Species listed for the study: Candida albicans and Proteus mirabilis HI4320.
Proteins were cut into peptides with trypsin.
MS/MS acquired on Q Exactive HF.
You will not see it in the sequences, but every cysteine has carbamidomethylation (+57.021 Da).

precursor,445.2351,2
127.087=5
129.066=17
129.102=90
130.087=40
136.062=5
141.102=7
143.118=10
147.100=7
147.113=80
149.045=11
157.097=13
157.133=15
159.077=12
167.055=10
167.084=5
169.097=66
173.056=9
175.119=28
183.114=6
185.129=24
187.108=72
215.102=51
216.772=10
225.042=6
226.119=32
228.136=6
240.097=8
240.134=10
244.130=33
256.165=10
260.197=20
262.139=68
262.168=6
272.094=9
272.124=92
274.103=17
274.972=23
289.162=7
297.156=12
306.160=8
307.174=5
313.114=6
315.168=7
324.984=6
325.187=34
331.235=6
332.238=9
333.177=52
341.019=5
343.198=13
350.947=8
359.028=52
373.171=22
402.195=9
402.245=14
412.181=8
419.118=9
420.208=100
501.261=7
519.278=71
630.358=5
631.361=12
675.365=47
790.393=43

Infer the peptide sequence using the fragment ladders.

The 2+ precursor ion, m/z 445.2351, has neutral mass 888.456 Da.

The y-ion series, read from the C-terminus, with a start of 19.018 (water plus a proton):
y1 147.113: +128.095 = K
y2 262.139: +115.026 = D
y3 333.177: +71.038 = A
y4 420.208: +87.031 = S
y5 519.278: +99.070 = V
y ion 675.365: +156.087 = tentatively R, or G + V, order unknown
y ion 790.393: +115.028 = D
MH+ minus the last y ion: 99.07 = V

b series, N-terminal end first, starting from the mass of a proton (1.007):
b2 215.102: +214.095 = tentatively D + V, order unknown
b3 272.124: +57.022 = G

Across the two ladders, b 272.124 to the complement of y 519.278: 99.07 = V

VDGVVSADK matches; calculated mass 888.455 Da.

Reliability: 99%
Matched peaks: 147.113 is y1, 262.139 is y2, 333.177 is y3, 420.208 is y4, 519.278 is y5, 675.365 is y7, 790.393 is y8, 215.102 is b2, 272.124 is b3, 129.102 is y1-H2O, 130.087 is y1-NH3, 315.168 is y3-H2O, 402.195 is y4-H2O, 501.261 is y5-H2O, 187.108 is a2, 244.130 is a3, 157.097 is int(GV), 159.077 is int(SA), 173.056 is int(DG), 256.165 is int(GVV), 274.103 is int(SAD), 343.198 is int(GVVS), 373.171 is int(VSAD)